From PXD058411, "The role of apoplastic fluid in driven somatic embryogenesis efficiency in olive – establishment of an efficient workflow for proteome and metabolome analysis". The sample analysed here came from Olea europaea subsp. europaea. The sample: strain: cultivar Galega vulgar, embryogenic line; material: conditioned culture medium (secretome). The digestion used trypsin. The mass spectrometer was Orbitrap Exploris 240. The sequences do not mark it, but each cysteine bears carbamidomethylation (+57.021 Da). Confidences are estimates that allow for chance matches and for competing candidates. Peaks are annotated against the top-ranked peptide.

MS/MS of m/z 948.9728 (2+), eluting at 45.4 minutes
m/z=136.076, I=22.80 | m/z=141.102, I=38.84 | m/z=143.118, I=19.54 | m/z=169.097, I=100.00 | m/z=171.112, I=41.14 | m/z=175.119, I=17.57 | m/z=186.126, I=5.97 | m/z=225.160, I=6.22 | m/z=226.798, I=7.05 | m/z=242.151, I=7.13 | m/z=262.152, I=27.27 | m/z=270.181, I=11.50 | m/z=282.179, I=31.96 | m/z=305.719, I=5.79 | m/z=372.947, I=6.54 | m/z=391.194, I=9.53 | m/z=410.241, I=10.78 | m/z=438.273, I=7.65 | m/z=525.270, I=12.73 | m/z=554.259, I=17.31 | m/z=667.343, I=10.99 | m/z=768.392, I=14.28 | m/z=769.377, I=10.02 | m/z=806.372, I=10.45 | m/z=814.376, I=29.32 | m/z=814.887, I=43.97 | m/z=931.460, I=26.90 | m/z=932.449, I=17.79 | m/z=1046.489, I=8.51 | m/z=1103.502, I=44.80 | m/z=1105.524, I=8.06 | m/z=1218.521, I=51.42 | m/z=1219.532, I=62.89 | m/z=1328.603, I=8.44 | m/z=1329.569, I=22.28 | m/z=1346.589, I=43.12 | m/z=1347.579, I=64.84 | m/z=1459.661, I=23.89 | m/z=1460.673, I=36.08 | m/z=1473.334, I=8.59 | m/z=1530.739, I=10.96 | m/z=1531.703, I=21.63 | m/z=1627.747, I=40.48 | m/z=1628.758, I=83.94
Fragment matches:
175.119	y1 +R
262.152	y2 +S
391.194	y3 +E
554.259	y4 +Y
667.343	y5 +L
768.392	y6 +T
931.460	y7 +Y
1046.489	y8 +D
1103.502	y9 +G
1218.521	y10 +D
1346.589	y11 +Q
1459.661	y12 +I
1627.747	y14 +PA
814.376	y14++
171.112	b2 +GL
270.181	b3 +V
438.273	b5 +PA
1329.569	y11-NH3
143.118	a2
141.102	internal PA-CO
169.097	internal PA
242.151	internal IQ
410.241	internal PAIQ
525.270	internal PAIQD
136.076	immonium Y
1219.532	y10 isotope
1460.673	y12 isotope
Plausible peptides:
* GLVPAIQDGDYTLYESR | very high, 99%
Mods: none
Chemical formula: C84H129N21O29
Precursor mass error: +2.4 ppm
Intensity explained: 68%
Cleavages seen: 14 of 16
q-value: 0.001
Protein match: glutathione transferase (OLEA9_A103647, A0A8S0T655)
Position in protein: 51-67
Neutral mass: 1895.931 Da
Order not fixed by the main ion series: G1-L2, P4-A5